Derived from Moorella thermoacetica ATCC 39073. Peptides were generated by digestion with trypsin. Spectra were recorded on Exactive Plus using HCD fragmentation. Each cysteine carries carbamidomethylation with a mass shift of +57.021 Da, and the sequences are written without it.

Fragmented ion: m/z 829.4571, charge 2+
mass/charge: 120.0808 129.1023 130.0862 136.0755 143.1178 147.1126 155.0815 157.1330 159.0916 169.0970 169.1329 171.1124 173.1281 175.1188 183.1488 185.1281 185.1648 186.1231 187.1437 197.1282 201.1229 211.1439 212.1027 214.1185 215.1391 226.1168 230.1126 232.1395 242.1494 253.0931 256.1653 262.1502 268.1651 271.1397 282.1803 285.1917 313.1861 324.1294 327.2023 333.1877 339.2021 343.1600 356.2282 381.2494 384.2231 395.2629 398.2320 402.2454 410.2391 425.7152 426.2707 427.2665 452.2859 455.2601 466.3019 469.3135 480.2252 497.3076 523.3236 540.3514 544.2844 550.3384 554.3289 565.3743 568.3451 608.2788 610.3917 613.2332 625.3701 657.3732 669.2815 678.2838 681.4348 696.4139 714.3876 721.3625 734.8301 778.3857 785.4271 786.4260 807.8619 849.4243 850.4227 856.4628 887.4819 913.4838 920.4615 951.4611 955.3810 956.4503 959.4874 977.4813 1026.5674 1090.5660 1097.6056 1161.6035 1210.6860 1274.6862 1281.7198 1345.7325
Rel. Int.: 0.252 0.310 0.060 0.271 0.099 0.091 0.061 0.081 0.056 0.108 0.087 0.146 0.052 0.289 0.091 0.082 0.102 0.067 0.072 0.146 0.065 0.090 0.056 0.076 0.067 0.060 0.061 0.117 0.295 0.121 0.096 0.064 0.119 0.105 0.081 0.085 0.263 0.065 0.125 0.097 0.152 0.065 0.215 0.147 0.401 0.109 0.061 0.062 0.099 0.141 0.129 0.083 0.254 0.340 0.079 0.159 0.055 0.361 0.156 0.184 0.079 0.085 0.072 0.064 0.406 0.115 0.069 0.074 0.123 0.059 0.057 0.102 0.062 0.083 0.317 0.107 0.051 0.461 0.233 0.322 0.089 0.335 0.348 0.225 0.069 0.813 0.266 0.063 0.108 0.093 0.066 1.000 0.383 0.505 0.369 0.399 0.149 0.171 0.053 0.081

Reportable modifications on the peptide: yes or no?
Yes, record oxidation on M15.

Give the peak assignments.
977.4813 y10; 913.4838 y10-CH4SO; 1090.5660 y11; 778.3857 y7; 568.3451 b7; 384.2231 b5; 1161.6035 y12; 1026.5674 y11-CH4SO; 1097.6056 y12-CH4SO; 497.3076 b6; 850.4227 y8 iso1; 849.4243 y8; 714.3876 y7-CH4SO; 242.1494 b3; 175.1188 y1; 920.4615 y9; 313.1861 b4; 785.4271 y8-CH4SO; 856.4628 y9-CH4SO; 356.2282 a5; 540.3514 a7; 1274.6862 y13; 469.3135 a6; 1210.6860 y13-CH4SO; 171.1124 b2; 327.2023 int. LAAA; 608.2788 y5; 721.3625 y6; 143.1178 a2; 333.1877 y3; 256.1653 int. LAA; 550.3384 b7-H2O; 285.1917 a4; 1345.7325 y14; 544.2844 y5-CH4SO; 214.1185 int. AAA; 681.4348 b8; 480.2252 y4; 1281.7198 y14-CH4SO

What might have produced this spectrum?
GLAAALALGAAGIQM[+15.9949]GTR
Chance of being right: 0.99